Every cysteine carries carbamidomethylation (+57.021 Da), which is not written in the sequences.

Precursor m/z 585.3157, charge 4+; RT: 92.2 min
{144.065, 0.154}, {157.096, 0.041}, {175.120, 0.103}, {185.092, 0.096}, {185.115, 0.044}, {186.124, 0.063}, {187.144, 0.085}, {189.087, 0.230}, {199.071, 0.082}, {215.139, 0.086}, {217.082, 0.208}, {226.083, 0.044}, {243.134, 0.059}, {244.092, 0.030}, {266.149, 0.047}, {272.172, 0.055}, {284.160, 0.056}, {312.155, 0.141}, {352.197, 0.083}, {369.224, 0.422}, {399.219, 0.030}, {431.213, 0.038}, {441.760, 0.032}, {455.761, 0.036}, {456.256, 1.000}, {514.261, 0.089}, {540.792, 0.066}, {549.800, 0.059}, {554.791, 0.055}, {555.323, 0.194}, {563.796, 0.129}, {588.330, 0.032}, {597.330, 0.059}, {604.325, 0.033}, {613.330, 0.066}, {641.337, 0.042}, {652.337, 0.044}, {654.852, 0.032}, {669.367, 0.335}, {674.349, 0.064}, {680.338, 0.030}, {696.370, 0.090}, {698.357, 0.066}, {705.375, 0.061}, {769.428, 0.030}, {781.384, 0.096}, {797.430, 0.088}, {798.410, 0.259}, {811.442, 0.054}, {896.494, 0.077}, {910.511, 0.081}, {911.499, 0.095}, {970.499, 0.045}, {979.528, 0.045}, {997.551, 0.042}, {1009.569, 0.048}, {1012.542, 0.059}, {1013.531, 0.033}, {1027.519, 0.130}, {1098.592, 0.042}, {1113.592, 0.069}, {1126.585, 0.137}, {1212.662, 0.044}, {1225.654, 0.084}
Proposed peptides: {"DTLTSRPAQGVVTTLENVSPPR": "secure, 99%"}
Mods: none | Theoretical neutral mass: 2337.2288 Da | Cleavages seen: 16 of 21 | Taxon: Homo sapiens | Observed mass: 2337.234 Da
Annotation:
157.096: int. GV
175.120: y1
185.092: int. SP
185.115: y3^2
187.144: int. TL-28
189.087: a2
199.071: b2-18
215.139: int. TL
217.082: b2
226.083: int. EN-18
243.134: int. LE
244.092: int. EN
266.149: int. VSP-18
272.172: y2
284.160: int. VSP
312.155: b3-18
352.197: y3-17
369.224: y3
431.213: b4
456.256: y4
514.261: b10^2
554.791: b11-18^2
555.323: y5
563.796: b11^2
604.325: b12-18^2
613.330: b12^2
652.337: y6-17
654.852: b13-18^2
669.367: y6
674.349: b6
705.375: b14-18^2
781.384: y7-17
798.410: y7
911.499: y8
970.499: b9
1012.542: y9
1027.519: b10
1098.592: a11
1113.592: y10
1126.585: b11
1212.662: y11
1225.654: b12

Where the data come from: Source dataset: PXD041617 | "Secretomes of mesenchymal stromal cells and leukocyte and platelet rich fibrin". The sample material stems from Homo sapiens. The sample: material: L-PRF conditioned medium; extract: conditioned medium, 3 kDa ultrafiltration. For digestion, trypsin was used. Fragmentation was carried out by HCD, with LTQ Orbitrap Elite as the instrument.